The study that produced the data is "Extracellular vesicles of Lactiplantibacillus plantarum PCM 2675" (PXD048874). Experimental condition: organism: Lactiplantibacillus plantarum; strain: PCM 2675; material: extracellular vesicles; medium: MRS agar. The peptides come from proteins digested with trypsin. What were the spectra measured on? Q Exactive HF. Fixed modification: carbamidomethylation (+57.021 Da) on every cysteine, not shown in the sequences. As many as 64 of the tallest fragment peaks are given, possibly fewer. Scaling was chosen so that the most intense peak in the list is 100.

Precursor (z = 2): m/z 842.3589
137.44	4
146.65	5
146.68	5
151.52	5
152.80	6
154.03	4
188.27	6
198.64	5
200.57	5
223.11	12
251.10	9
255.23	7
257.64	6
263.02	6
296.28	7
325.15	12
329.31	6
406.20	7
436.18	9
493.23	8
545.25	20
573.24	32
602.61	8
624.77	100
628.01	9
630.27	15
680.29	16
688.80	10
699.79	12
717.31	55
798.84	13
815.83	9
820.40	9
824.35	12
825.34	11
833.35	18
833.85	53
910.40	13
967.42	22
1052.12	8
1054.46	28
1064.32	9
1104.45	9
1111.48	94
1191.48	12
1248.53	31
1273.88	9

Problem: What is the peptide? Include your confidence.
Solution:
- SYGQHGSGSGWSSSSGR [almost certain, 99%]

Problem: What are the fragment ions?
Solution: 223.11 = a2 | 251.10 = b2 | 406.20 = y4 | 436.18 = b4 | 493.23 = y5 | 545.25 = a5 | 573.24 = b5 | 624.77 = y13(2+) | 630.27 = b6 | 680.29 = y14-17(2+) | 688.80 = y14(2+) | 717.31 = y15(2+) | 798.84 = y16(2+) | 833.35 = prec-18(2+) | 833.85 = prec-17(2+) | 910.40 = y9 | 967.42 = y10 | 1054.46 = y11 | 1104.45 = b11 | 1111.48 = y12 | 1191.48 = b12 | 1248.53 = y13

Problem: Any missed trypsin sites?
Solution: No missed sites.

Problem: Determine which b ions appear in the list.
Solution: b2, b4, b5, b6, b11 and b12.